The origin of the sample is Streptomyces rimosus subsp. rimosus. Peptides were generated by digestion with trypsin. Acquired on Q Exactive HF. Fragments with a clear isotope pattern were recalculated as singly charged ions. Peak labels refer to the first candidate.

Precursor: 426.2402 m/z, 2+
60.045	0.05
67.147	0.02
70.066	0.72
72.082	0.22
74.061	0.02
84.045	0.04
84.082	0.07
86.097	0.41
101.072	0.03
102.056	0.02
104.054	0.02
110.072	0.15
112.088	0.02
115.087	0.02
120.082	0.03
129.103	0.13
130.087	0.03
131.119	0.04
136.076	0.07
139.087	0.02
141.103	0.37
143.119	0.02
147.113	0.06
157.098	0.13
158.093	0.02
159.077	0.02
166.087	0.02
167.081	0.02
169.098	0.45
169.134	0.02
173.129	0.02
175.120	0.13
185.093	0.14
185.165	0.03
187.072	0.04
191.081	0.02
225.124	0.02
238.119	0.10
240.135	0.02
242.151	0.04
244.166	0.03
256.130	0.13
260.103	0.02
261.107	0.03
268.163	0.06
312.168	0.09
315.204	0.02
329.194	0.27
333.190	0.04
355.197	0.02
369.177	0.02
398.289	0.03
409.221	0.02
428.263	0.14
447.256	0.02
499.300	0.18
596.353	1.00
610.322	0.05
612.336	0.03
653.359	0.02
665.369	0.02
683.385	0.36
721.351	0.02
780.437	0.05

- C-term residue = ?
  Arginine [R].

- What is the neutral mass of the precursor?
  850.466 Da, i.e. (m/z − 1.00728) × 2.

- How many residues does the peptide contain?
  The peptide is 9 residues long.

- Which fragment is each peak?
  175.120  y1
329.194  y3
428.263  y4
499.300  y5
596.353  y6
683.385  y7
780.437  y8
169.098  b2
256.130  b3
158.093  y1-NH3
312.168  y3-NH3
665.369  y7-H2O
333.190  y7-H2O++
238.119  b3-H2O
141.103  a2
157.098  int. PS-CO
167.081  int. PS-H2O
185.093  int. PS
355.197  int. SPAV
60.045  Imm-S
70.066  Imm-P
72.082  Imm-V
112.088  Imm-R-NH3

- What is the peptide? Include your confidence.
  APSPAVPGR
Confidence: confident, 99%

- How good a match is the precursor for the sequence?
  By calculation the m/z is 426.2403, which means an error of -0.3 ppm.

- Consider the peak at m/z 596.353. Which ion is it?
  The ion observed at m/z 596.353 is y6. It represents the last 6 residues (PAVPGR), charge 1+.

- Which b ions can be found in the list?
  b2 and b3.

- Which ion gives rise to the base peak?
  Peak m/z 596.353 -> y6: the last 6 residues (PAVPGR), charge 1+.